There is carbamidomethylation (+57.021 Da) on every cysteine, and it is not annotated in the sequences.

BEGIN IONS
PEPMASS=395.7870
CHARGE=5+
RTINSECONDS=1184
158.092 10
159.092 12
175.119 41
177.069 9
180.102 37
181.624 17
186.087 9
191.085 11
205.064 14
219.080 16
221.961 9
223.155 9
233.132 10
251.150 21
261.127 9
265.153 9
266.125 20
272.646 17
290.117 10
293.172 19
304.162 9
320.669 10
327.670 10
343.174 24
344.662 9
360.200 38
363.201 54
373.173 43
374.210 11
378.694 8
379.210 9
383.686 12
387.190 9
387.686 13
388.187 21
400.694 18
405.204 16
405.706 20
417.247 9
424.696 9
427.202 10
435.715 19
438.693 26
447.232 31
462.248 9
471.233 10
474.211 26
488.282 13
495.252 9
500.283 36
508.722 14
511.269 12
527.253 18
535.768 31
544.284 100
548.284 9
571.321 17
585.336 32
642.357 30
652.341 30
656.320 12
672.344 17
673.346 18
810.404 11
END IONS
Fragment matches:
y4+	548.284
y5++ +H	343.174
y6++ +A	378.694
y7++ +N	435.715
y8++ +A	471.233
b2+ +GQ	186.087
b6++	344.662
b7++ +G	373.173
b8++ +M	438.693
b9++ +A	474.211
y7-NH3++	427.202
b10-H2O++	508.722
a2+	158.092
imm(W)	159.092
Ranking:
1. GQHEVHGMASANAHNTWK, 99%
PTMs: none | Calculated monoisotopic mass: 1973.8915 Da | Error: +3.6 ppm | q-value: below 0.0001 | Observed mass: 1973.899 Da | Stretches of unproven order: G1-Q2, H3-H6, N15-K18
Apparently also in the isolation window: IM[+15.9949]IHQPSGGAR (3+, m/z 394.87): y1+ 175.119, b2+ 261.127, y4+ 360.200, b3+ 374.210, y5+ 447.232, b4+ 511.269, y6+ 544.284, y7+ 672.344

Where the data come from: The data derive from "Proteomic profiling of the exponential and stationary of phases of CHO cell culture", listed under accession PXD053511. Sample source (organism): Cricetulus griseus. Experimental condition: strain: CHO-K1GS (non-antibody producing); material: cell pellet; medium: CD FortiCHO with 4 mM L-glutamine; treatment: cycloheximide before harvest; dose: 100 µg/ml for 5 min; time: 96 h (exponential phase). The proteins underwent trypsin digestion. These are HCD spectra acquired on Orbitrap Eclipse.